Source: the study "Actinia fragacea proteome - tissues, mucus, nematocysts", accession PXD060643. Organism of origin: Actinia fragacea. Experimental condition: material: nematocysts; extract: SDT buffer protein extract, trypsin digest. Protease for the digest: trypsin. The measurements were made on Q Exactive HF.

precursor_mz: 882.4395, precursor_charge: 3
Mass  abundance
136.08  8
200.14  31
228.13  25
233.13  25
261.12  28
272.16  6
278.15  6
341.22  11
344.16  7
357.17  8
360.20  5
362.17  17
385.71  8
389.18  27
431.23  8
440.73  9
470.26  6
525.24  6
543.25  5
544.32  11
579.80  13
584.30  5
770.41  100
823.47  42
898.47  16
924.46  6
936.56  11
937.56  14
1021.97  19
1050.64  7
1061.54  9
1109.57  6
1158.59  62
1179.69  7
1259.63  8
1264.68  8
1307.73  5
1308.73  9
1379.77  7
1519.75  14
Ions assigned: [(770.41, "y7"), (1158.59, "y10"), (200.14, "a2"), (261.12, "int PY"), (389.18, "int WTT"), (233.13, "int PY-CO"), (228.13, "b2"), (362.17, "int TPY"), (898.47, "y8"), (1519.75, "y13"), (579.80, "y10++"), (341.22, "b3"), (544.32, "y5"), (1061.54, "y9"), (440.73, "y8-H2O++"), (385.71, "y7++"), (431.23, "y4"), (1259.63, "y11"), (357.17, "int LEN"), (136.08, "Y immonium"), (344.16, "int TPY-H2O"), (924.46, "b8"), (470.26, "b4"), (360.20, "y3"), (584.30, "b5"), (543.25, "int PGWTT")]
Candidate sequences:
* NILENPGWTTPYTPYQPELAQGR - confident
PTMs: none
Chemical formula: C120H177N31O37
Monoisotopic mass: 2644.2922 Da
Mass error: +1.7 ppm
Intensity explained: 76%
Backbone bonds with an ion: 14 of 22
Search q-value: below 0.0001
Protein match: Glycine cleavage system P protein (LOC116297113, A0A6P8I0T1)
Measured neutral mass: 2644.297 Da